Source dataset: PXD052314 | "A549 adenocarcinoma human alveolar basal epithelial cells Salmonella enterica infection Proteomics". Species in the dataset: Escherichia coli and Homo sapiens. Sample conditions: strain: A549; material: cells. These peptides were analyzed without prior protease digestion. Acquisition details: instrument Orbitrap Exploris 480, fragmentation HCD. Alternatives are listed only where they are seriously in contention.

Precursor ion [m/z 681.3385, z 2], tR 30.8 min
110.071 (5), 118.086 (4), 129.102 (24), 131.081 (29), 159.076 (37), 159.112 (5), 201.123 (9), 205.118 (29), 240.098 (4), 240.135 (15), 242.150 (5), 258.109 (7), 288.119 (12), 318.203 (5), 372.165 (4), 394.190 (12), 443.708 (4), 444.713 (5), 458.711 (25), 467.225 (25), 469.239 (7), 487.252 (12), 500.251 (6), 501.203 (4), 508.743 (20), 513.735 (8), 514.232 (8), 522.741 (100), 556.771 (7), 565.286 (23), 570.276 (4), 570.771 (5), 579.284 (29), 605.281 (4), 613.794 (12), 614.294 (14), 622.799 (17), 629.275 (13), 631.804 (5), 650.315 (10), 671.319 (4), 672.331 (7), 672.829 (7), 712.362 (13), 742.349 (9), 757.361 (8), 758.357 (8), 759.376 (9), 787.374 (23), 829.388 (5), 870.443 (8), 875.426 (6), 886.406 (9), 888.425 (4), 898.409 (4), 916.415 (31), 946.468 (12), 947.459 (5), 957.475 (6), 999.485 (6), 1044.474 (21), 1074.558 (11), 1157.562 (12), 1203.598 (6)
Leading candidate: SAEKAYHEQLSV, 99%
Elemental formula: C59H92N16O21 | Calculated monoisotopic mass: 1360.6623 Da | Error: +0.1 ppm | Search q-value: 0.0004 | Order not shown by the fragments: S1-A2
Fragment assignments:
  118.086 y1
  205.118 y2
  318.203 y3
  712.362 y6
  875.426 y7
  946.468 y8
  1074.558 y9
  1203.598 y10
  159.076 b2
  288.119 b3
  487.252 b5
  650.315 b6
  787.374 b7
  394.190 b7^2
  916.415 b8
  458.711 b8^2
  1044.474 b9
  522.741 b9^2
  1157.562 b10
  579.284 b10^2
  622.799 b11^2
  469.239 b5-H2O
  898.409 b8-H2O
  513.735 b9-H2O^2
  514.232 b9-NH3^2
  570.276 b10-H2O^2
  570.771 b10-NH3^2
  613.794 b11-H2O^2
  131.081 a2
  759.376 a7
  888.425 a8
  672.331 precursor-H2O^2
  672.829 precursor-NH3^2
  201.123 int. LS
  240.098 int. EQ-H2O
  242.150 int. QL
  258.109 int. EQ
  372.165 int. AYH
  110.071 immonium H
  614.294 b11-H2O^2 M+1